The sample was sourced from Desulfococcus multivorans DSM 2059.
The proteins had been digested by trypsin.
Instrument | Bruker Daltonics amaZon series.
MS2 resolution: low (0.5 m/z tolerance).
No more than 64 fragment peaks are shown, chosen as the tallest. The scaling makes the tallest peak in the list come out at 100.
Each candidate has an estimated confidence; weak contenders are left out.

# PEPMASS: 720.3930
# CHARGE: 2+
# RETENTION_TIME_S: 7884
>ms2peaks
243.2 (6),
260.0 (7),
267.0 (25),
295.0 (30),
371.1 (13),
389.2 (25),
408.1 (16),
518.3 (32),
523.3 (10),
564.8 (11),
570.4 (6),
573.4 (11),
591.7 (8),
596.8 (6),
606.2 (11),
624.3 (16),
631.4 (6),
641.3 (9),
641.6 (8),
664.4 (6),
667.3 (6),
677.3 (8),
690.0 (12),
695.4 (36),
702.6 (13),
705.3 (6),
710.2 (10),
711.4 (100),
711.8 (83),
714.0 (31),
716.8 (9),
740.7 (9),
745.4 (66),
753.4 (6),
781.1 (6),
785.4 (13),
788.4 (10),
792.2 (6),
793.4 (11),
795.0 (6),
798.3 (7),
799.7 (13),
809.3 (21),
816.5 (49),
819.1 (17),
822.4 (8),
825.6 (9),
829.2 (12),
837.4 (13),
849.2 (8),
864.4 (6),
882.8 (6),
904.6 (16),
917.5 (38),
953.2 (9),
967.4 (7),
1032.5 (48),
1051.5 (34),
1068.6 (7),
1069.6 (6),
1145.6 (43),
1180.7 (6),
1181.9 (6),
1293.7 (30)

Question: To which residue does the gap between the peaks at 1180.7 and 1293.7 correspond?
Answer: Spacing 113.0 -> leucine or isoleucine (L/I), residue mass 113.1.

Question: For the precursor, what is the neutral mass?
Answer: M = (m/z − 1.00728) × 2 = 1438.771 Da.

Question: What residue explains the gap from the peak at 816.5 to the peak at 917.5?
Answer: The gap comes to 101.0. The residue that fits is threonine (T), residue mass 101.0.

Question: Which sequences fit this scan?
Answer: {"FFIDTANIEEIK": "99%"}

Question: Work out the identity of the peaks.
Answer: y2-NH3 243.2, a2 267.0, b2 295.0, y3 389.2, b3 408.1, y4 518.3, b4 523.3, y10++ 573.4, b5-H2O 606.2, b5 624.3, y5 631.4, b6-H2O 677.3, b6 695.4, prec-H2O++ 711.4, y6 745.4, b7-NH3 792.2, b7 809.3, y7 816.5, b8-H2O 904.6, y8 917.5, y9 1032.5, b9 1051.5, y10 1145.6, b10 1180.7, b11 1293.7

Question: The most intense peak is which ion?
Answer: The ion observed at m/z 711.4 is prec-H2O++. It represents the whole peptide after loss of water.

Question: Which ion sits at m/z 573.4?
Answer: That's y10++ at m/z 573.4, in other words the last 10 residues (IDTANIEEIK), charge 2+.